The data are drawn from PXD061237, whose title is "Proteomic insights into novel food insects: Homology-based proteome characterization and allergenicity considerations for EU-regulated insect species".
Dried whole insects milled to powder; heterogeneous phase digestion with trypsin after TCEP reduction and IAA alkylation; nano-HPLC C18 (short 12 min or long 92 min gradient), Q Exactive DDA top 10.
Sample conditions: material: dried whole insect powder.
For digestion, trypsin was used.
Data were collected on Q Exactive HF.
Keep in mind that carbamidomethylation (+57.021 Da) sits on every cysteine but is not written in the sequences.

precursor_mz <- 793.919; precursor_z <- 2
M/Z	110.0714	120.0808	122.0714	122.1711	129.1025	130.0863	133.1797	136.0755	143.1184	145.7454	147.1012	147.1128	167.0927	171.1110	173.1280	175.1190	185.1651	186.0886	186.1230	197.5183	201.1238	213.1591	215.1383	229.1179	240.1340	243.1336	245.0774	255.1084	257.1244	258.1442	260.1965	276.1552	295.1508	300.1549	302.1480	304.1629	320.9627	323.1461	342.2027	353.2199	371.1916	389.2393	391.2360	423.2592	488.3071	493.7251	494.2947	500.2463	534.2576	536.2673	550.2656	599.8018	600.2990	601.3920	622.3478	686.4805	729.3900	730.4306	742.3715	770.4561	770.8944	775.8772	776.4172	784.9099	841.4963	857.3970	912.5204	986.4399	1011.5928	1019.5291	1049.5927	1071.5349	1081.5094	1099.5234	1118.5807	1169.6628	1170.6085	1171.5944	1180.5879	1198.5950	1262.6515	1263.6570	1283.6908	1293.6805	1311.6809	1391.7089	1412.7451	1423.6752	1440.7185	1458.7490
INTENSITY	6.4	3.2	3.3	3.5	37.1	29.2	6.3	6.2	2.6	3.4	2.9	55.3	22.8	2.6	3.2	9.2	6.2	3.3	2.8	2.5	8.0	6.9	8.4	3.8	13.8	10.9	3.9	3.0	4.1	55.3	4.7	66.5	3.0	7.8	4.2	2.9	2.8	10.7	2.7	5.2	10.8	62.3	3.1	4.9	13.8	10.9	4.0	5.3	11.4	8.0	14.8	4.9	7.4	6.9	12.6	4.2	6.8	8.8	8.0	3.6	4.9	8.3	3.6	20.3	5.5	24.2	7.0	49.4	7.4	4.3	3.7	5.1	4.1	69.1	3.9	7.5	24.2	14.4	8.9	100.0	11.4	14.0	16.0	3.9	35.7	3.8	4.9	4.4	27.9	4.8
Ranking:
- EVDRLEDELVIEK [50%]
- EVDRLEDELVLEK [50%]
I/L variants: identical fragment masses.
Observed mass: 1585.823 Da
Labelled peaks under the best match: 129.1025: y1-H2O; 130.0863: y1-NH3; 147.1128: y1; 185.1651: internal-LV-CO; 201.1238: a2; 213.1591: internal-LV; 215.1383: internal-LE-CO; 229.1179: b2; 243.1336: internal-LE; 245.0774: internal-ED; 258.1442: y2-H2O; 276.1552: y2; 342.2027: internal-ELV; 389.2393: y3; 488.3071: y4; 493.7251: b8 2+; 500.2463: b4; 550.2656: b9 2+; 599.8018: b10 2+; 601.3920: y5; 622.3478: y10 2+; 729.3900: y12 2+; 730.4306: y6; 742.3715: b6; 784.9099: prec-H2O 2+; 857.3970: b7; 986.4399: b8; 1071.5349: a9; 1081.5094: b9-H2O; 1099.5234: b9; 1180.5879: b10-H2O; 1198.5950: b10; 1283.6908: a11; 1311.6809: b11; 1440.7185: b12